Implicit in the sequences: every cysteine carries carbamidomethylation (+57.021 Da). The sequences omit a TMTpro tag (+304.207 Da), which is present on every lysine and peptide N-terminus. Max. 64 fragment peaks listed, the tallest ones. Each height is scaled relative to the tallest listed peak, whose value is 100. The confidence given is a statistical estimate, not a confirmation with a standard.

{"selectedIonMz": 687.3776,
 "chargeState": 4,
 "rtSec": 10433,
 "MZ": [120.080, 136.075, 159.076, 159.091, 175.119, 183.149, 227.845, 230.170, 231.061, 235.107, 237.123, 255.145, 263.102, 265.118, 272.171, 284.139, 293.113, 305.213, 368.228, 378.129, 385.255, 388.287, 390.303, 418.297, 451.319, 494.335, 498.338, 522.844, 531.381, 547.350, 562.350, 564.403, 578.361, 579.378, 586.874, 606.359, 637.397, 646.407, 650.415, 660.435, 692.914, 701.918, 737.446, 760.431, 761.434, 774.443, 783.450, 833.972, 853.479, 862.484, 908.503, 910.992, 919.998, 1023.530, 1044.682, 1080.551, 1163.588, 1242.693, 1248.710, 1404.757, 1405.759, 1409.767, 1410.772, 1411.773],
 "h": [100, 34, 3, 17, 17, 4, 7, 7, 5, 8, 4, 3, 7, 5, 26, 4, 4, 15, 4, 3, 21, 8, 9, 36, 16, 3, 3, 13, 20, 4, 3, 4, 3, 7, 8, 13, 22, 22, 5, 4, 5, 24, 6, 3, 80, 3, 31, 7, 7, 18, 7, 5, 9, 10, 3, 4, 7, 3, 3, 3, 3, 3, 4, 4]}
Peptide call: LLDDFDGTYETQGGKIPIR
Match confidence: near certain, 98%
Mods: only the fixed ones | Theoretical neutral mass: 2745.4834 Da | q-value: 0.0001 | Source protein: Ephrin type-A receptor 1 (EPHA1, P21709) | Position in protein: 773-791 | Protein's organism: Homo sapiens
Annotated peaks:
mz,ion
175.12,y1 +R
385.26,y3 +PI
498.34,y4 +I
494.34,y6++ +GK
1044.68,y7 +G
522.84,y7++
586.87,y8++ +Q
637.40,y9++ +T
701.92,y10++ +E
783.45,y11++ +Y
833.97,y12++ +T
862.48,y13++ +G
920.00,y14++ +D
418.30,b1 +L
531.38,b2 +L
646.41,b3 +D
761.43,b4 +D
908.50,b5 +F
1023.53,b6 +D
1080.55,b7 +G
368.23,y3-NH3
578.36,y8-NH3++
692.91,y10-H2O++
774.44,y11-H2O++
853.48,y13-H2O++
910.99,y14-H2O++
1163.59,b8-H2O
390.30,a1
159.08,internal GT
231.06,internal DD
235.11,internal DF-CO
237.12,internal TY-CO
263.10,internal DF
265.12,internal TY
293.11,internal YE
378.13,internal DDF
547.35,internal GGK
660.44,internal GGKI
120.08,imm. F
136.08,imm. Y
305.21,intact tag

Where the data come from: The sample was sourced from Homo sapiens. Sample details: method: TMTpro 18-plex, Orbitrap HCD MS2. Proteolytic enzyme: trypsin. Frag. method: HCD.